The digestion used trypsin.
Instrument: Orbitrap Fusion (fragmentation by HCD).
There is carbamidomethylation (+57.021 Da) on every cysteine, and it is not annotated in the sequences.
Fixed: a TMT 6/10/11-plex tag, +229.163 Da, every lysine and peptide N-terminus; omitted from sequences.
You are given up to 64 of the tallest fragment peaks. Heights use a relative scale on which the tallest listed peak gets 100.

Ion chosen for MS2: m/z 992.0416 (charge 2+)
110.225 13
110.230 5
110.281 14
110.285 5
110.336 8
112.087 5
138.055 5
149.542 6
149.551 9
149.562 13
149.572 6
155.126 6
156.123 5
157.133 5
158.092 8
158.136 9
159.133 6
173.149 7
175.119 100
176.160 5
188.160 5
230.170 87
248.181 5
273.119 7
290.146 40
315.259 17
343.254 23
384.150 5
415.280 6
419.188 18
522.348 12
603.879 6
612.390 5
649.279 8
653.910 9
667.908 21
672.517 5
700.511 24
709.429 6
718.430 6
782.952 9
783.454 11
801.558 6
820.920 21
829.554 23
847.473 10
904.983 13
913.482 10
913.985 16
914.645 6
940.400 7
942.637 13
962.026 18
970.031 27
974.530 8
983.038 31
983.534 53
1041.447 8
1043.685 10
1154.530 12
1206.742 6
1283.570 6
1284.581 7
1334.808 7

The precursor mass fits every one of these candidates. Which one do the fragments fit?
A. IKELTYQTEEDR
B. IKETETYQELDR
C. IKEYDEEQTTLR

IKELTYQTEEDR, listed as A.

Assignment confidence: 99%
Peaks accounted for: 175.119: y1, 230.170: tag ion, 983.534: parent-17(2+), 290.146: y2, 983.038: parent-18(2+), 700.511: b2, 829.554: b3, 343.254: b1, 820.920: y11(2+), 667.908: b7(2+), 419.188: y3, 315.259: a1, 904.983: b11(2+), 942.637: b4, 1154.530: y9, 783.454: b9(2+) isotope, 1043.685: b5, 847.473: b10(2+), 782.952: b9(2+), 1041.447: y8, 649.279: y5, 158.092: y1-17, 273.119: y2-17, 940.400: y7, 1334.808: b7, 1284.581: y10 isotope, 801.558: a3, 1283.570: y10, 718.430: b8(2+), 914.645: a4, 1206.742: b6, 709.429: b8-18(2+), 603.879: b6(2+), 672.517: a2, 112.087: imm(R-17)